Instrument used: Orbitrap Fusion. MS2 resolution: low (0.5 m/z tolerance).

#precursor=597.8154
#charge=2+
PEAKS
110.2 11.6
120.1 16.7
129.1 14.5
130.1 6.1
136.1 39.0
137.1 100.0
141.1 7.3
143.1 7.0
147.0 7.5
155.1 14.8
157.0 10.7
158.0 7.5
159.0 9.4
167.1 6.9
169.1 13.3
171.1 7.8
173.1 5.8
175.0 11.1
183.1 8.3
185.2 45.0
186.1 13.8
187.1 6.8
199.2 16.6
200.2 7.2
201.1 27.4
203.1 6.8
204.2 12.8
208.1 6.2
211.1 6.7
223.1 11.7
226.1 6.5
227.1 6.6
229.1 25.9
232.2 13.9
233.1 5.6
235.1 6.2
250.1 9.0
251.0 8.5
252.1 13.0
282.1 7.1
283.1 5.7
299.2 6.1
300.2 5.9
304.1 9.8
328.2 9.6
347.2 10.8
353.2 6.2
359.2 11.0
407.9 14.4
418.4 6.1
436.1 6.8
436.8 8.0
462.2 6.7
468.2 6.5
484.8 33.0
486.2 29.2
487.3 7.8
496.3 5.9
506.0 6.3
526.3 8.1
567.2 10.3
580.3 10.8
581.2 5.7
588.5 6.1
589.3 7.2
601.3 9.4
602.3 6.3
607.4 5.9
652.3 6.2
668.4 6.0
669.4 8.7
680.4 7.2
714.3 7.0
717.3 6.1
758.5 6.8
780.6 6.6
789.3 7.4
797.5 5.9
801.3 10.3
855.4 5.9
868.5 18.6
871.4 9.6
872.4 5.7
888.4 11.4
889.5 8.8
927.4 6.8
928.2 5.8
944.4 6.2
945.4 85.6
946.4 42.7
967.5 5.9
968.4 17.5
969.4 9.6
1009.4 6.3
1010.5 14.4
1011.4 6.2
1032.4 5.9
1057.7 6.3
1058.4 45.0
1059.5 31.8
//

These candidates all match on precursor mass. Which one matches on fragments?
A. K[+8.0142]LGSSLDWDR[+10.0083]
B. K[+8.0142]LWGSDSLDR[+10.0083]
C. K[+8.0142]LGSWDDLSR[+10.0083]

Option: A; peptide: K[+8.0142]LGSSLDWDR[+10.0083]. A count of matched b and y ions gives 12 for A, 9 for B and 10 for C.

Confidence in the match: very high, 99%
Fragment matches: 159.0 is immonium W, 167.1 is y1-H2O, 185.2 is y1, 232.2 is b2-H2O, 250.1 is b2, 282.1 is y2-H2O, 300.2 is y2, 468.2 is y3-H2O, 486.2 is y3, 487.3 is y3 13C, 601.3 is y4, 714.3 is y5, 801.3 is y6, 888.4 is y7, 927.4 is y8-H2O, 945.4 is y8, 946.4 is y8 13C, 1010.5 is b9, 1011.4 is b9 13C, 1058.4 is y9, 1059.5 is y9 13C